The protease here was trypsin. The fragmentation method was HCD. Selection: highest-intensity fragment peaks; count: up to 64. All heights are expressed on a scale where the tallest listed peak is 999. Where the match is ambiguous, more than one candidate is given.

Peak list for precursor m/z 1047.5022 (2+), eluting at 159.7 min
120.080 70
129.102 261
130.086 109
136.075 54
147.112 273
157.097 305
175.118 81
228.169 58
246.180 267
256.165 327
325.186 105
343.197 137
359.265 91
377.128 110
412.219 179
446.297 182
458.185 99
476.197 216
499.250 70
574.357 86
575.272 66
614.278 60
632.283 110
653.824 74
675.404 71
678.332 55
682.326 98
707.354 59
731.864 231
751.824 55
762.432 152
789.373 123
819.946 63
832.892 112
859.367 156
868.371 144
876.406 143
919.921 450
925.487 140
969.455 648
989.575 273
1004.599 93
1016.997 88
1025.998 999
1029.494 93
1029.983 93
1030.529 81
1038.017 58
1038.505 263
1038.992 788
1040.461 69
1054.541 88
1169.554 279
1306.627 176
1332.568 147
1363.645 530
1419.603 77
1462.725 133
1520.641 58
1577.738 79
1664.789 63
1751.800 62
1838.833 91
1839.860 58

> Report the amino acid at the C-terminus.
Lysine (K)

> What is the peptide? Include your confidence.
[Carbamyl]-IVSSSDVGHDEYSTQSLVK
Confidence: 0.99

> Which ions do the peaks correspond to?
129.102	a1
130.086	y1-NH3
136.075	Y immonium
147.112	y1
157.097	b1
228.169	a2
246.180	y2
256.165	b2
325.186	b3-H2O
343.197	b3
359.265	y3
377.128	internal SSSD
412.219	b4-H2O
446.297	y4
499.250	b5-H2O
574.357	y5
614.278	b6-H2O
632.283	b6
653.824	y11++
675.404	y6
682.326	y12++
731.864	y13++
751.824	b14-H2O++
762.432	y7
789.373	y14++
832.892	y15++
859.367	b16-H2O++
868.371	b16++
876.406	y16++
919.921	y17++
925.487	y8
969.455	y18++
1038.505	parent-H2O++
1038.992	parent-NH3++
1040.461	b10
1054.541	y9
1169.554	y10
1306.627	y11
1332.568	b12
1363.645	y12
1419.603	b13
1462.725	y13
1520.641	b14
1577.738	y14
1664.789	y15
1751.800	y16
1838.833	y17

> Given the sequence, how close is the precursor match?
-0.7 ppm, based on a calculated m/z of 1047.5029.